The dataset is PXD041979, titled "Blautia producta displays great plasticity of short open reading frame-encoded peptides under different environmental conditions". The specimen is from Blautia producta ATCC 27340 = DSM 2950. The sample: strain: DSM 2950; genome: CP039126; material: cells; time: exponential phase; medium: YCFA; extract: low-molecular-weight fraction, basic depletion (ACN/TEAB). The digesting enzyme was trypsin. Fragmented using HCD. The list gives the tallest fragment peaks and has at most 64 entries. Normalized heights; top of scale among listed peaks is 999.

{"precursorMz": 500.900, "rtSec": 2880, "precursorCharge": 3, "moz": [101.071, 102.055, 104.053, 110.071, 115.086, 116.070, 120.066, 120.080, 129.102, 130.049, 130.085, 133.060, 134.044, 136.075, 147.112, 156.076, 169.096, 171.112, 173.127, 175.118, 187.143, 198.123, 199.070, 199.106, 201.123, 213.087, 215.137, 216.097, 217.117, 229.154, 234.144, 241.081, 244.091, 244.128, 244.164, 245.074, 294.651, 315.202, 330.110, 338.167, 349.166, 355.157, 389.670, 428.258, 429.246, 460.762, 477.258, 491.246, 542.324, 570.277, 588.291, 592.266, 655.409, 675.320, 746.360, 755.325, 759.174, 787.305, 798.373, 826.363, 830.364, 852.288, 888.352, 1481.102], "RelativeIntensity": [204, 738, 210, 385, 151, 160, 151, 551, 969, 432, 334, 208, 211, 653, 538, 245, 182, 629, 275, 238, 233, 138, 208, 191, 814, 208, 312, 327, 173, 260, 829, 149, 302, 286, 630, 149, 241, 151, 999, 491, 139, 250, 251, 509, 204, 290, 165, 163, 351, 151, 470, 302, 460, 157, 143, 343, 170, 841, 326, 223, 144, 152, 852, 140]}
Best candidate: NENIVYASPAADSK plus a sodium ion in place of a proton (+21.982 Da), site not determined (90%)
Protein: Type II toxin-antitoxin system HicB family antitoxin (GXM18_17700, A0ABX6JAL2)
Organism: Blautia producta
Observed mass: 1499.678 Da
Fragment assignments:
129.102	y1-H2O
130.085	y1-NH3
136.075	Imm-Y
147.112	y1
217.117	y2-NH3
234.144	y2
294.651	y6++
338.167	y7++
349.166	y3
355.157	internal PAAD
491.246	y5
570.277	y6-H2O
588.291	y6
592.266	b5
675.320	y7
746.360	y8
755.325	b6
798.373	a7
826.363	b7